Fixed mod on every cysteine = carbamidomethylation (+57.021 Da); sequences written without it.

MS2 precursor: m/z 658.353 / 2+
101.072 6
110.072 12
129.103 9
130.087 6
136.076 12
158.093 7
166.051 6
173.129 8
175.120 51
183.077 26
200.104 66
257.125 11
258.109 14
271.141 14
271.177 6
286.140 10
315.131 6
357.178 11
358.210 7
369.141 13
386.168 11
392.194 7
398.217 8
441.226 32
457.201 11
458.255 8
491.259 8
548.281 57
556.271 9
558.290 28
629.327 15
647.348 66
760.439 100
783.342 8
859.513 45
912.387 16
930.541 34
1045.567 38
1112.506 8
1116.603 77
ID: AQADAVIVGSGTAR
Reliability: 99%
Modifications: none; Elemental formula: C54H94N18O20; Calculated mass: 1314.6892 Da; Share of listed intensity explained: 72%; Backbone bonds with an ion: 9 of 13; Protein match: Riboflavin biosynthesis protein RibD (ribD2, A0ABY3ZAU0); Location: 190-203; Order taken from the database: A1-Q2, S10-A13
Interpreted peaks:
101.072 6 imm(Q)
110.072 12 ?
129.103 9 ?
130.087 6 ?
136.076 12 ?
158.093 7 y1-NH3
166.051 6 ?
173.129 8 ?
175.120 51 y1
183.077 26 b2-NH3
200.104 66 b2
257.125 11 ?
258.109 14 int. ADA
271.141 14 b3
271.177 6 ?
286.140 10 int. DAV
315.131 6 int. QAD
357.178 11 int. ADAV
358.210 7 ?
369.141 13 b4-NH3
386.168 11 b4
392.194 7 ?
398.217 8 ?
441.226 32 ?
457.201 11 b5
458.255 8 ?
491.259 8 y5
548.281 57 y6
556.271 9 b6
558.290 28 ?
629.327 15 ?
647.348 66 y7
760.439 100 y8
783.342 8 ?
859.513 45 ?
912.387 16 ?
930.541 34 y10
1045.567 38 y11
1112.506 8 ?
1116.603 77 y12

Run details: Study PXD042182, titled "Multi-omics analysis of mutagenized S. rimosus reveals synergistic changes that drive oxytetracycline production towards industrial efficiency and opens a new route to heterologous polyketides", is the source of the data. Sample from Streptomyces rimosus subsp. rimosus. Sample conditions: material: cells. Enzymatic digestion was performed using trypsin. Which instrument? Q Exactive HF. Multiply charged fragments may be listed at their singly charged m/z, since the data were charge-deconvoluted.